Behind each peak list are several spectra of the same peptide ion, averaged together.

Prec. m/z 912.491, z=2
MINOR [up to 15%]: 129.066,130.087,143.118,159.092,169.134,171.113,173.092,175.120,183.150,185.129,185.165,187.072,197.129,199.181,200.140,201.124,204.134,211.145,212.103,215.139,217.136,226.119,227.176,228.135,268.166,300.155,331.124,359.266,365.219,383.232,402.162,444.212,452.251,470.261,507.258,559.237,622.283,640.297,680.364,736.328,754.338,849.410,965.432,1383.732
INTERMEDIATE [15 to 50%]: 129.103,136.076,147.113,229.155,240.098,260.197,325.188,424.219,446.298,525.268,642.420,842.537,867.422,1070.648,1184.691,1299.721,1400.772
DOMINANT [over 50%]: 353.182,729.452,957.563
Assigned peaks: 147.113 y_1+; 260.197 y_2+; 359.266 y_3+; 446.298 y_4+; 642.420 y_6+; 729.452 y_7+; 842.537 y_8+; 957.563 y_9+; 1070.648 y_10+; 1184.691 y_11+; 1299.721 y_12+; 1400.772 y_13+; 240.098 b_2+; 353.182 b_3+; 424.219 b_4+; 525.268 b_5+; 640.297 b_6+; 754.338 b_7+; 867.422 b_8+; 129.103 y_1-H2O+; 130.087 y_1-NH3+; 1383.732 y_13-NH3+; 507.258 b_5-H2O+; 622.283 b_6-H2O+; 736.328 b_7-H2O+; 849.410 b_8-H2O+; 965.432 b_9-NH3+; 212.103 a_2+; 325.188 a_3+; 169.134 int PV-CO; 173.092 int AT; 185.129 int LA; 197.129 int PV; 200.140 int NI-CO; 201.124 int IS; 228.135 int NI; 331.124 int TDN; 383.232 int PVSV; 402.162 int ATDN; 444.212 int TDNI
Potential peptides:
- Q[Gln->pyro-Glu]QLATDNIDISPVSVIK | almost certain
Monoisotopic mass: 1822.9676 Da; Residues whose order the peaks leave open: Q1-Q2, P12-V13

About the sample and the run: The sample derives from Escherichia coli. Fragmentation type: HCD.